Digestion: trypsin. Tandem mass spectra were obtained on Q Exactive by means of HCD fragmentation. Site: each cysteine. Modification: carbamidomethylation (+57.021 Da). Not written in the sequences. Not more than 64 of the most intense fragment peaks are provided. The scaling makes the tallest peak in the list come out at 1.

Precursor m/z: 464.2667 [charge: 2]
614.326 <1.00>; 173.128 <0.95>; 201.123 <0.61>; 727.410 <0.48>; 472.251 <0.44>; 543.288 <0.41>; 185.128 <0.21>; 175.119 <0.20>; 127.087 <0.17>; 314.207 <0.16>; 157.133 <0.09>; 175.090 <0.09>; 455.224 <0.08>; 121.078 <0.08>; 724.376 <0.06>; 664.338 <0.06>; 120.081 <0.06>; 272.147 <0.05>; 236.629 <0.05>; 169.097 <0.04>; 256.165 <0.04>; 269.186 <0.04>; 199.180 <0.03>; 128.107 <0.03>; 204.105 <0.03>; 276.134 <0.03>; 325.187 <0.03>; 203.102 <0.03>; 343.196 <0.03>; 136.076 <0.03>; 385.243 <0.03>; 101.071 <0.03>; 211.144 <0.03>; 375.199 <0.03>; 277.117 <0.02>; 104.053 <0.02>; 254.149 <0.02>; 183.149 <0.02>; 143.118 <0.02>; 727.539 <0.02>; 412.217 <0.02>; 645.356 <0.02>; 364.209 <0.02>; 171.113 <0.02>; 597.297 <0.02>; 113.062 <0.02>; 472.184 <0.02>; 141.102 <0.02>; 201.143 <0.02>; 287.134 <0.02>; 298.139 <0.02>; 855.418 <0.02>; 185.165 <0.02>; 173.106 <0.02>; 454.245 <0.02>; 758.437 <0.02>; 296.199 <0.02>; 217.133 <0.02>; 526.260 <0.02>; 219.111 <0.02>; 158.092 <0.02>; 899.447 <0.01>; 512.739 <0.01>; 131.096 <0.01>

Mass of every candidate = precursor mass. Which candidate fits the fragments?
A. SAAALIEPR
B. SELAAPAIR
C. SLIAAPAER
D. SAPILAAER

Answer: C (SLIAAPAER). Matching the b and y ions to the spectrum gives 1 for A, 1 for B, 12 for C and 2 for D.

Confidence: 99%
Peaks accounted for: 614.326 y6 | 173.128 a2 | 201.123 b2 | 727.410 y7 | 472.251 y4 | 543.288 y5 | 185.128 internal-IA | 175.119 y1 | 314.207 b3 | 157.133 internal-IA-CO | 455.224 y4-NH3 | 272.147 y5^2 | 236.629 y4^2 | 169.097 internal-AP | 256.165 internal-IAA | 385.243 b4 | 375.199 y3 | 364.209 y7^2 | 597.297 y6-NH3 | 141.102 internal-AP-CO | 287.134 y2-NH3 | 298.139 internal-PAE | 454.245 y4-H2O | 296.199 b3-H2O | 526.260 y5-NH3 | 158.092 y1-NH3